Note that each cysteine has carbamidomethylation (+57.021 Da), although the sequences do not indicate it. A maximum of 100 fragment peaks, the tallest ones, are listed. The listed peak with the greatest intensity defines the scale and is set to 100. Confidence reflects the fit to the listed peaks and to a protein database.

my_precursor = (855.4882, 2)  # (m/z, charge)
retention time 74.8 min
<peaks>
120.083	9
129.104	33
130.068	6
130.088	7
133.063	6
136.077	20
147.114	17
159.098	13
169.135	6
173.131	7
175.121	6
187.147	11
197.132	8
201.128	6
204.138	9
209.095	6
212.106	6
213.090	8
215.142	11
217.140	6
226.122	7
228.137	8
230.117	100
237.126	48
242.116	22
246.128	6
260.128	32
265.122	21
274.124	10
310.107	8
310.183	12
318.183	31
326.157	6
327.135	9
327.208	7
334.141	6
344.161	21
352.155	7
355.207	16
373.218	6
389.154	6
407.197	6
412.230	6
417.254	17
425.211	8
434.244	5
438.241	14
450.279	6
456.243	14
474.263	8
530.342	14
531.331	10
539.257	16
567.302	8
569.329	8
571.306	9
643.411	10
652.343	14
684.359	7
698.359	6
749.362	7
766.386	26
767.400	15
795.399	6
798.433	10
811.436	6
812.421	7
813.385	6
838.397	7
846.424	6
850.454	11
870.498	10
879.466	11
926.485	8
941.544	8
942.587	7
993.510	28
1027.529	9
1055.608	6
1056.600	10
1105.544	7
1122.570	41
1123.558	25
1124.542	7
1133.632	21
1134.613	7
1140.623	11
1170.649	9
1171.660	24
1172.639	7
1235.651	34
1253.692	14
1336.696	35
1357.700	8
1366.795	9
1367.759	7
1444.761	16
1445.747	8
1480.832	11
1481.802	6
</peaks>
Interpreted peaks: 133.063: y1 +N, 230.117: y2 +P, 344.161: y3 +N, 571.306: b5, 798.433: b7 +NI, 926.485: b8 +Q, 1027.529: b9 +T, 1140.623: b10 +L, 1253.692: b11 +L, 1366.795: b12 +I, 1480.832: b13 +N, 213.090: y2-NH3, 327.135: y3-NH3, 811.436: y14-NH3^2+
Best match: ALKEENIQTLLINPN
Assignment confidence: confident, 99%
Close rivals: -
PTMs: none
Chemical formula: C75H128N20O25
Precursor error: +15.1 ppm
Matched intensity: 18%
Species: Homo sapiens
Termini: one end was not made by the enzyme
Order taken from the database: A1-E5, N6-I7

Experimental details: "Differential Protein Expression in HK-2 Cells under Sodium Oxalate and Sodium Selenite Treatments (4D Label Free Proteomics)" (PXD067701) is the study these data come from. Organism of origin: Homo sapiens. The sample: strain: HK-2; material: cells; treatment: sodium oxalate. The digesting enzyme was trypsin. Fragment spectra were generated by HCD and measured on Q Exactive.